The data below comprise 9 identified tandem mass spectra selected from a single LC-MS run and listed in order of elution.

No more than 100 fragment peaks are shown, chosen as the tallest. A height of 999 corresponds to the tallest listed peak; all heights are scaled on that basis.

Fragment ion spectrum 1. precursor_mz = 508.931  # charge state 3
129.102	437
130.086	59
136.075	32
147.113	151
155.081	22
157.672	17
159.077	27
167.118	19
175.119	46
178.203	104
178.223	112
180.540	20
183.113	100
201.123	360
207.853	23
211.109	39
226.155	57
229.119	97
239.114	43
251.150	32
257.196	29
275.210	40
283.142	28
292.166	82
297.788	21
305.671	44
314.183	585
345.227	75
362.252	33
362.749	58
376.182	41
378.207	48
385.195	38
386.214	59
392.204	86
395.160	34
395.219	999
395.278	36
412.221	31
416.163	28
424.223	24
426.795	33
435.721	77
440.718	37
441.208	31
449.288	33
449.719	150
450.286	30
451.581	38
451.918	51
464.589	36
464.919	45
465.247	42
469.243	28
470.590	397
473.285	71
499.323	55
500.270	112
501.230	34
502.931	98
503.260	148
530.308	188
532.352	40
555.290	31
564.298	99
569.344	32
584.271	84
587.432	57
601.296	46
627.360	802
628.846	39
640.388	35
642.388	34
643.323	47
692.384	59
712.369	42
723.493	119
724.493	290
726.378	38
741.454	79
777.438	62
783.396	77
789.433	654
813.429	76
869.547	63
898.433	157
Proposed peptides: {"DGPKGEKGEPGQGLR": "near certain"}
Bond coverage: 11 of 14
Annotation: y1 +R (175.119); y3 +GL (345.227); y4 +Q (473.285); y5 +G (530.308); y6 +P (627.360); y6^2 (314.183); y8 +GE (813.429); y11^2 +GEK (564.298); y13^3 +PK (451.581); y14^3 +G (470.590); b6 (584.271); b7 +K (712.369); b8^2 +G (385.195); b9 +E (898.433); b9^2 (449.719); y6-NH3^2 (305.671); y11-H2O^2 (555.290); b9-H2O^2 (440.718); b9-NH3^2 (441.208); prec-H2O^3 (502.931); prec-NH3^3 (503.260); internal PGQ (283.142); internal PKGE (412.221); y13^3 13C (451.918)

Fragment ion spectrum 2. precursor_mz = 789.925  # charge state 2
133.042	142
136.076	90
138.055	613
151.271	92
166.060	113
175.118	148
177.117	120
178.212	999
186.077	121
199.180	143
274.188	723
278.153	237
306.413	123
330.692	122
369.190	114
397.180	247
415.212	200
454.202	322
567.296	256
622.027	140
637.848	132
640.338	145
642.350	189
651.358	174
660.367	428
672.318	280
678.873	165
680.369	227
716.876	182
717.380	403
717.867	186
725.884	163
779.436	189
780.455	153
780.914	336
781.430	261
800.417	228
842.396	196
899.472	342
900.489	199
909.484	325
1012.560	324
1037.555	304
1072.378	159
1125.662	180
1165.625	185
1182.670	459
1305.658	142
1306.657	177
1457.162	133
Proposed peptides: {"TGTHGLLVKQEHMK": "near certain"}
Bond coverage: 10 of 13
Annotation: y2 +MK (278.153); y3 +H (415.212); y5 +QE (672.318); y6 +K (800.417); y7 +V (899.472); y8 +L (1012.560); y9 +L (1125.662); y10 +G (1182.670); y11^2 +H (660.367); b4 (397.180); b5 +G (454.202); b6 +L (567.296); b7 +L (680.369); b8 +V (779.436); b12^2 (651.358); b13^2 +M (716.876); y10-NH3 (1165.625); b12-H2O^2 (642.350); a4 (369.190); prec-H2O^2 (780.914)

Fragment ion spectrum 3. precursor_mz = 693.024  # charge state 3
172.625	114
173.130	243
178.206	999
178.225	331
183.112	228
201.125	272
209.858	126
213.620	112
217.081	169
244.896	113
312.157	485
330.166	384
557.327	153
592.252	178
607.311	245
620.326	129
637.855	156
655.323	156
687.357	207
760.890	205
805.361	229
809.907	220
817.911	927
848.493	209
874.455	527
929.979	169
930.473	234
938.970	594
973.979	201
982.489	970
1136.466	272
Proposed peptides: {"LSEINYEDHKLKSGTNTK": "very likely"}
Bond coverage: 8 of 17
Annotation: y6 (607.311); y8 +LK (848.493); y10^2 +HK (557.327); y13^2 +YED (760.890); y14^2 +N (817.911); y15^2 +I (874.455); y16^2 +E (938.970); y17^2 +S (982.489); b2 +LS (201.125); b3 +E (330.166); y16-H2O^2 (929.979); y16-NH3^2 (930.473); y17-NH3^2 (973.979); b2-H2O (183.112); b3-H2O (312.157); a2 (173.130); prec-NH3^3 (687.357); internal SE (217.081)

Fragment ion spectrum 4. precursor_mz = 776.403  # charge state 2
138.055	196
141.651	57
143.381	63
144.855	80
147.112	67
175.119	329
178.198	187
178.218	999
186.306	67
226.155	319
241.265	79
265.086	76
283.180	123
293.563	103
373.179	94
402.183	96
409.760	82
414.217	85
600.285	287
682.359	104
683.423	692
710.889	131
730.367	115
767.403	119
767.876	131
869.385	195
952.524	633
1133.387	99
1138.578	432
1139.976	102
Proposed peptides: {"MGPKGEPGDPANLLR": "very likely"}
Bond coverage: 5 of 14
Annotation: y1 +R (175.119); y6 (683.423); y9 +PGD (952.524); y11 +GE (1138.578); y14^2 +GPK (710.889); b4 (414.217); b6 +GE (600.285); b9 +PGD (869.385); prec-H2O^2 (767.403); internal PK (226.155); internal GPK (283.180)

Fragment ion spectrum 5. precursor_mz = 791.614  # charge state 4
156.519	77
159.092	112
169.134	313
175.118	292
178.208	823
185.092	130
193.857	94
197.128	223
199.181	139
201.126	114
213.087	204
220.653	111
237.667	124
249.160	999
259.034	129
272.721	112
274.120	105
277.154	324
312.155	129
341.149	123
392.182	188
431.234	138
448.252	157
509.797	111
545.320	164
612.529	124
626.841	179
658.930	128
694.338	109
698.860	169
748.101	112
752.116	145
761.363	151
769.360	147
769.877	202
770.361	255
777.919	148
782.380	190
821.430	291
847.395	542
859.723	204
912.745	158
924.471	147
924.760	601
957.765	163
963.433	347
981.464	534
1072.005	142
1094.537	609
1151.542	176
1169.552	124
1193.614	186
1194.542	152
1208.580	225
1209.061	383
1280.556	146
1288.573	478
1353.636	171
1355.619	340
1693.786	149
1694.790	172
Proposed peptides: {"IYDPVC[+57.0215]GTDGKTYPNEC[+57.0215]VLC[+57.0215]FENQKR": "very likely"}
Bond coverage: 12 of 25
Annotation: y1 +R (175.118); y4 +NQK (545.320); y6 +FE (821.430); y7 +C[+57.0215] (981.464); y8 +L (1094.537); y9 +V (1193.614); y10 +C[+57.0215] (1353.636); y13 +PNE (1693.786); y13^2 (847.395); y17^2 (1072.005); y21^2 (1288.573); y23^3 +PV (924.760); b2 +IY (277.154); b3 +D (392.182); y7-H2O (963.433); a2 (249.160); internal PV-CO (169.134); internal DP-CO (185.092); internal PV (197.128); internal DP (213.087); internal DPV (312.155); internal PNE (341.149); y13 13C (1694.790)

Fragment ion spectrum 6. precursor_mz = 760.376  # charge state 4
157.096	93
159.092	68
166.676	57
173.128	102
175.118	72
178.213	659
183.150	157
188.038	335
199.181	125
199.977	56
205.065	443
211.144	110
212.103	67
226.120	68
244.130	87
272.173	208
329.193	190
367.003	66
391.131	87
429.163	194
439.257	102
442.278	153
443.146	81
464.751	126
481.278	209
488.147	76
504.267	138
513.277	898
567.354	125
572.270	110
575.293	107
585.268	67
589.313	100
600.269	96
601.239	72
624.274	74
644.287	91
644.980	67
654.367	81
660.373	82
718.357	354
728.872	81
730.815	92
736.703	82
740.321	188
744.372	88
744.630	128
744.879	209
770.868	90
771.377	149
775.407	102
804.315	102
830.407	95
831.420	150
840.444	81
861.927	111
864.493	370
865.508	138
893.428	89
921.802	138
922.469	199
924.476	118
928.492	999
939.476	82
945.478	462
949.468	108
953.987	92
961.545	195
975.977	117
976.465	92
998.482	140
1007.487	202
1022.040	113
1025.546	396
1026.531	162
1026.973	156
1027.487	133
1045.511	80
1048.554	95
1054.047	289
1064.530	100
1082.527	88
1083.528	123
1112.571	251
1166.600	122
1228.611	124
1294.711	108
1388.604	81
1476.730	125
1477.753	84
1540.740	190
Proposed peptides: {"GM[+15.9949]ADQDGLKPIIDKPSEDSPPLEM[+15.9949]LGPR": "near certain"}
Bond coverage: 15 of 27
Annotation: y1 +R (175.118); y2 +P (272.173); y3 +G (329.193); y4 +L (442.278); y5 +M[+15.9949] (589.313); y6 +E (718.357); y8 +PL (928.492); y8^2 (464.751); y9 +P (1025.546); y9^2 (513.277); y10 +S (1112.571); y14 (1540.740); y14^2 (770.868); y19^2 (1054.047); y25^3 (921.802); y26^3 +A (945.478); b2 +GM[+15.9949] (205.065); b4 +AD (391.131); b8 (804.315); b19^2 (1007.487); y8-CH4SO (864.493); y9-CH4SO (961.545); y9-CH4SO^2 (481.278); y9-H2O^2 (504.267); y14-CH4SO (1476.730); y19-CH4SO^2 (1022.040); b3-CH4SO (212.103); b8-CH4SO (740.321); b19-H2O^2 (998.482); internal PI-CO (183.150); internal PI (211.144); internal DK (244.130); internal PSED (429.163); internal PIID (439.257); internal PIIDK (567.354); y14^2 13C (771.377)

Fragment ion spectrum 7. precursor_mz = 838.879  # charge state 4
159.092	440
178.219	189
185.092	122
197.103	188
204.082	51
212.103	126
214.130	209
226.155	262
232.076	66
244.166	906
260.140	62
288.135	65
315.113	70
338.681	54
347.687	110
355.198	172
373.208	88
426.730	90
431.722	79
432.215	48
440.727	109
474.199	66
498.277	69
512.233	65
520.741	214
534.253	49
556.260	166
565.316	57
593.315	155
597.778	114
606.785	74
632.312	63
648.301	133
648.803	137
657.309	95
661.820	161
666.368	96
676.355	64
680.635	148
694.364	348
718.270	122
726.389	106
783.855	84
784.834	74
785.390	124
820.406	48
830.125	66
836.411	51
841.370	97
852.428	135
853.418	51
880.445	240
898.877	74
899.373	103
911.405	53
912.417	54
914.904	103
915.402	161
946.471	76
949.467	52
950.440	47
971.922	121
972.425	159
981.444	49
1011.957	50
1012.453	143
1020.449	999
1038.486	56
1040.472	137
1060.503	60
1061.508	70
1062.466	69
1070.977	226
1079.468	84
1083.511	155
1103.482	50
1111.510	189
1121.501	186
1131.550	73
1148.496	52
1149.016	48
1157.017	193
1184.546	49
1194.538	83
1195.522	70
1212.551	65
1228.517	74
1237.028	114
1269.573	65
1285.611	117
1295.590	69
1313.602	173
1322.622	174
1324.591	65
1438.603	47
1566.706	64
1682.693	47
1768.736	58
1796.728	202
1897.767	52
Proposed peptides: {"GRPGPQTWC[+57.0215]ATTPNFDEDQRWGYC[+57.0215]VEPK": "near certain"}
Bond coverage: 17 of 27
Annotation: y2 +PK (244.166); y3 +E (373.208); y5 +C[+57.0215]V (632.312); y8 +WGY (1038.486); y10 +QR (1322.622); y10^2 (661.820); y12 +ED (1566.706); y12^2 (783.855); y13^2 +D (841.370); y14^2 +F (914.904); y15^2 +N (971.922); y16^2 +P (1020.449); y16^3 (680.635); y17^2 +T (1070.977); y18^2 +T (1121.501); y19^2 +A (1157.017); y20^2 +C[+57.0215] (1237.028); b2 +GR (214.130); b6 (593.315); b7 +T (694.364); b7^2 (347.687); b8 +W (880.445); b8^2 (440.727); b9 +C[+57.0215] (1040.472); b9^2 (520.741); b10 +A (1111.510); b10^2 (556.260); b11 +T (1212.551); b11^2 (606.785); b12 +T (1313.602); b12^2 (657.309); y2-H2O (226.155); y3-H2O (355.198); y17-NH3^2 (1062.466); y19-NH3^2 (1148.496); y20-NH3^2 (1228.517); b2-NH3 (197.103); b7-H2O (676.355); b7-H2O^2 (338.681); b8-H2O^2 (431.722); b8-NH3^2 (432.215); b9-NH3^2 (512.233); b11-H2O (1194.538); b11-NH3 (1195.522); b11-H2O^2 (597.778); b12-H2O (1295.590); b12-H2O^2 (648.301); b20-H2O^2 (1149.016); a7 (666.368); a10 (1083.511); a12 (1285.611); internal C[+57.0215]A-CO (204.082); internal PN (212.103); internal C[+57.0215]A (232.076); internal TW-CO (260.140); internal TW (288.135); internal PNFD (474.199); internal PNFDED (718.270); immonium W (159.092); b12-H2O^2 13C (648.803); y14^2 13C (915.402); y15^2 13C (972.425)

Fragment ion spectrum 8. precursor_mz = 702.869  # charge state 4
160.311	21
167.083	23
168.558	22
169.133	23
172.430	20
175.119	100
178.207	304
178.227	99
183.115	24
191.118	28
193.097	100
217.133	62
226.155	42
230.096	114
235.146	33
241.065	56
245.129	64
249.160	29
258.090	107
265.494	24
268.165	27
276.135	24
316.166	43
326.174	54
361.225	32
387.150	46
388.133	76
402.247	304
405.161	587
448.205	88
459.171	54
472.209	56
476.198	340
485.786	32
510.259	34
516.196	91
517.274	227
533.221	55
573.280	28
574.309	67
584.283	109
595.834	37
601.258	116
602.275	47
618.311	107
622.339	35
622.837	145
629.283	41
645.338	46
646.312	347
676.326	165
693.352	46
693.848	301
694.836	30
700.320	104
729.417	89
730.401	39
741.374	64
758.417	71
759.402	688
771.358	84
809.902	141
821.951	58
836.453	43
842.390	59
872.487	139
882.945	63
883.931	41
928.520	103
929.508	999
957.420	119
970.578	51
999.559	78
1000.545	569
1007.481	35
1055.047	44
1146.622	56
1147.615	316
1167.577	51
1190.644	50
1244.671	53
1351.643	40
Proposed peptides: {"GYPKLLQDKFPGIPSPLDAAVEC[+57.0215]HR": "very likely"}
Bond coverage: 9 of 24
Annotation: y1 +R (175.119); y3 +C[+57.0215]H (472.209); y5 +VE (700.320); y6 +A (771.358); y7 +A (842.390); y8 +D (957.420); y10^2 +PL (584.283); y12 +PS (1351.643); y12^2 (676.326); y15^2 +PGI (809.902); b10^2 (595.834); b13^2 +PGI (729.417); a2 (193.097)

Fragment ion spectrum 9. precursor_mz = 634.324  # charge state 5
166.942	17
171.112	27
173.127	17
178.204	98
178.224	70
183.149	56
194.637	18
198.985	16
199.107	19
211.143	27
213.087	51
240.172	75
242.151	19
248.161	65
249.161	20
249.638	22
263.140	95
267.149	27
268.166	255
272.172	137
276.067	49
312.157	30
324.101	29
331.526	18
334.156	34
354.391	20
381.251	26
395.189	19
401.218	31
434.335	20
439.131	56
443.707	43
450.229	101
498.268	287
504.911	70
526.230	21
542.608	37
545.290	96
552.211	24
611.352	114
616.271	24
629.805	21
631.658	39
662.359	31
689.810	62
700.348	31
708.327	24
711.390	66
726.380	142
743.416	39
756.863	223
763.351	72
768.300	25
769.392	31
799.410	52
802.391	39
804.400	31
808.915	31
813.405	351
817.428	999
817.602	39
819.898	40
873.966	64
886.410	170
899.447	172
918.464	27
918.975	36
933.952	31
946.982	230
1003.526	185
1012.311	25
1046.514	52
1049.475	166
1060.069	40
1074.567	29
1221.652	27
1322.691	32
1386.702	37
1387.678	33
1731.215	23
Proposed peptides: {"KSC[+57.0215]HTGLGRSAGWNIPIGLLYC[+57.0215]DLPEPR": "very likely"}
Bond coverage: 12 of 27
Annotation: y2 +PR (272.172); y3 +E (401.218); y4 +P (498.268); y4^2 (249.638); y5 +L (611.352); y6 +D (726.380); y7 +C[+57.0215] (886.410); y7^2 (443.707); y8 +Y (1049.475); b14^2 (756.863); b14^3 (504.911); b15^2 +I (813.405); b15^3 (542.608); b17^2 +PI (918.464); b18^2 +G (946.982); b18^3 (631.658); b19^2 +L (1003.526); b20^2 +L (1060.069); b2-NH3 (199.107); b15-H2O^2 (804.400); internal PIG (268.166); internal IPIG (381.251); internal YC[+57.0215]D (439.131); internal LYC[+57.0215]D (552.211)

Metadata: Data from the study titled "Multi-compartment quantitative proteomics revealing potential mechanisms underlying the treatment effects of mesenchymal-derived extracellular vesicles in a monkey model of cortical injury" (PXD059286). Organism: Macaca mulatta. Recorded for this sample: material: depleted plasma; health: cortical injury of primary motor cortex; time: 14 days after injury (before second infusion). Proteolysis was carried out with trypsin. Fragmentation was carried out by HCD, with Orbitrap Fusion Lumos as the instrument.